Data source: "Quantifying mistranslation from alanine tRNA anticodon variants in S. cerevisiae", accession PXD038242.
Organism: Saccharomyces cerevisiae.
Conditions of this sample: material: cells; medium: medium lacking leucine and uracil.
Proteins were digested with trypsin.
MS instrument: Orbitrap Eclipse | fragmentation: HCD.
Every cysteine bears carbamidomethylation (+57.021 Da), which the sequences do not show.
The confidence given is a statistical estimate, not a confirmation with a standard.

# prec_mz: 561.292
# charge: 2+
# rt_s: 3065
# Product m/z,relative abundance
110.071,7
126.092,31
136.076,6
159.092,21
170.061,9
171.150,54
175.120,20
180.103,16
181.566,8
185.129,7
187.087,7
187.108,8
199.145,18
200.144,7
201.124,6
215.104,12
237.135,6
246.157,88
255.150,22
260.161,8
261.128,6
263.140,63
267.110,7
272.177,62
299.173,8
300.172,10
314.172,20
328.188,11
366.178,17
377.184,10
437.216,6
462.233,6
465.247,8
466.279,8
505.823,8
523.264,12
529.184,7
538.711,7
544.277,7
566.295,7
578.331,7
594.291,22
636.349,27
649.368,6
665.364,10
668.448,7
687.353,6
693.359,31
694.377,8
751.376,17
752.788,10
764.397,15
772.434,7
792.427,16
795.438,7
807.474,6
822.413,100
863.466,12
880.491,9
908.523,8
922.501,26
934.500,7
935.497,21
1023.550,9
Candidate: WIADIQYGR
Conf.: firm, 99%
Theoretical neutral mass: 1120.5665 Da; Explained intensity: 29%; Bonds covered: 6 of 8; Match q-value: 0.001; Protein match: Branched-chain-amino-acid aminotransferase, mitochondrial (BAT1, P38891); Protein positions: 371-379; Species: Saccharomyces cerevisiae; Precursor neutral mass: 1120.569 Da; Order not shown by the fragments: Q6-G8
Assignments: [(136.076, "Y immonium"), (159.092, "W immonium"), (175.120, "y1"), (272.177, "a2"), (300.172, "b2"), (462.233, "internal IQYG"), (523.264, "y4"), (636.349, "y5"), (751.376, "y6"), (822.413, "y7"), (935.497, "y8")]